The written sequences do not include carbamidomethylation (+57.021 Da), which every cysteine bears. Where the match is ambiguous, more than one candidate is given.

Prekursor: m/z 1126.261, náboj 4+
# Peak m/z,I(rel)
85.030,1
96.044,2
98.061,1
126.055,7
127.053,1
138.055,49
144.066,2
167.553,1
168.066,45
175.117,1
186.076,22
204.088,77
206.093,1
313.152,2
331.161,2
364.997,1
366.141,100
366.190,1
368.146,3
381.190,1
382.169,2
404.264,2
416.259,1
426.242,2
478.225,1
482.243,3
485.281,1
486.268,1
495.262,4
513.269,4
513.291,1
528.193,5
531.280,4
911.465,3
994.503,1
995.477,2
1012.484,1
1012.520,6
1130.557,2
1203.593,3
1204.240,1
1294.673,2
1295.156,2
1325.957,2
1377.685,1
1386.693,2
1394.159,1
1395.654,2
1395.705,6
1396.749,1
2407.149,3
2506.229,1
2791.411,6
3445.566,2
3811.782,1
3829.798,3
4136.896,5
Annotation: none
Shortlist: no reliable match
Precursor neutral mass: 4501.015 Da

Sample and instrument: Sample source (organism): Schistosoma haematobium. Sample details: run type: fraction series; strain: Egyptian strain; extract: OFFGEL fraction, trypsin digest; fraction: 24. The peptides come from proteins digested with trypsin. Spectrometer: TripleTOF 5600.